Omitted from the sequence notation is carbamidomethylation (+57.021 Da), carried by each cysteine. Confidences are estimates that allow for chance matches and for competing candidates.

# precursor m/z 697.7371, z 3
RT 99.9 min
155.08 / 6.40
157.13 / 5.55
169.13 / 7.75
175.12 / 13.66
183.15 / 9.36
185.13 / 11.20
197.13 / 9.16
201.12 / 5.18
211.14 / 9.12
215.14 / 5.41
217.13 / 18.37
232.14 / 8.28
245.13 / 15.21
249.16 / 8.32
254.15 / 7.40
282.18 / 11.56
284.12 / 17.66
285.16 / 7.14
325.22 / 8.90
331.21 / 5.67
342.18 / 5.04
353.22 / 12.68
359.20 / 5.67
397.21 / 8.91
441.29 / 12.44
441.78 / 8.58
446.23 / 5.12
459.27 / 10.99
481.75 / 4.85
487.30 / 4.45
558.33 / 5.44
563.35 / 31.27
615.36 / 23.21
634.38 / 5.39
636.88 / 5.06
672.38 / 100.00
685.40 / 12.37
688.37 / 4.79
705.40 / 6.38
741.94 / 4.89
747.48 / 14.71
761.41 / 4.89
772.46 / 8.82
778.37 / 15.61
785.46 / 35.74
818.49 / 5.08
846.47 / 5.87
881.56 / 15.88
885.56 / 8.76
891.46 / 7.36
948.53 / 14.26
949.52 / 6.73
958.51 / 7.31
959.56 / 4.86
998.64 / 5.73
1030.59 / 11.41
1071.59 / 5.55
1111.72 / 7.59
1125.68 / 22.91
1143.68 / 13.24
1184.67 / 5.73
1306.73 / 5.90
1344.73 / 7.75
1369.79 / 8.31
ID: LAPLPVGVPGELYIGGVQVGR
Estimated confidence: confident
Modified residues: none; Elemental formula: C97H159N25O26; Theoretical neutral mass: 2090.1888 Da; Error: +0.3 ppm; Backbone bonds with an ion: 13 of 20; Source protein: Non-ribosomal peptide synthase (MXAN_4414, Q1D438); Residues: 1491-1511; Neutral mass: 2090.189 Da
Assigned peaks: 155.08 (internal PG); 157.13 (a_2); 169.13 (internal PV-CO); 175.12 (y_1); 183.15 (internal PL-CO); 185.13 (b_2); 197.13 (internal PV); 211.14 (internal PL); 232.14 (y_2); 254.15 (internal PVG); 282.18 (b_3); 284.12 (internal PGE); 285.16 (internal GVQ); 331.21 (y_3); 342.18 (internal GGVQ); 353.22 (internal PVGV); 397.21 (internal PGEL); 459.27 (y_4); 558.33 (y_5); 615.36 (y_6); 672.38 (y_7); 747.48 (b_8); 785.46 (y_8); 948.53 (y_9); 1030.59 (b_11); 1125.68 (b_12-H2O); 1143.68 (b_12); 1306.73 (b_13); 1344.73 (y_13)

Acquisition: Sample: Myxococcus xanthus DK 1622. Sample conditions: strain: DK1622 derivative. The peptides come from proteins digested with trypsin. The mass spectrometer used for acquisition was Q Exactive.